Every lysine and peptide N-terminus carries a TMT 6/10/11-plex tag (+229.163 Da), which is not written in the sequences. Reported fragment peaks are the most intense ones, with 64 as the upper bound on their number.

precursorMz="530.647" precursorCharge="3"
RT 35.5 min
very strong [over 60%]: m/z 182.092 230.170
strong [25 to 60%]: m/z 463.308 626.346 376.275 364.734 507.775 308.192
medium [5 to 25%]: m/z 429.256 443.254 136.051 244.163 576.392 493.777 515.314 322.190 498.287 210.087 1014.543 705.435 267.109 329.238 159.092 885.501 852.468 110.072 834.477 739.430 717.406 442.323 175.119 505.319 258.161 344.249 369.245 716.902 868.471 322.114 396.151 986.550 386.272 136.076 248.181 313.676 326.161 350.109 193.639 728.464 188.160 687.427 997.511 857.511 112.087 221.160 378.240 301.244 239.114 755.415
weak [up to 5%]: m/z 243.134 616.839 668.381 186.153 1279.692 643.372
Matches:
1. REQIEELSK [firm]
Formula: C63[13C]8H122N16[15N]2O22
Monoisotopic mass: 1588.9190 Da
Share of listed intensity explained: 48%
Bond coverage: 8 of 8
Cleavage: one end was not made by the enzyme
Residues the ladder does not order: none
Ion assignments: 230.170: cleaved tag, 463.308: y2+, 626.346: b3-NH3+, 376.275: y1+, 507.775: b6++, 443.254: b5++, 576.392: y3+, 515.314: b2+, 322.190: b3++, 498.287: b2-NH3+, 1014.543: b6+, 705.435: y4+, 885.501: b5+, 834.477: y5+, 739.430: b4-NH3+, 258.161: b2++, 868.471: b5-NH3+, 986.550: a6+, 386.272: b1+, 313.676: b3-NH3++, 193.639: b1++, 687.427: y4-H2O+, 997.511: b6-NH3+, 112.087: Imm-R-NH3, 643.372: b3+

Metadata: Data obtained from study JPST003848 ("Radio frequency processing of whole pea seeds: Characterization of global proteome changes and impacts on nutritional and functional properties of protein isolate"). The sample was taken from Lathyrus oleraceus subsp. oleraceus. The sample: material: seed protein isolate. The digesting enzyme was trypsin. How were the spectra acquired? On Q Exactive, using HCD.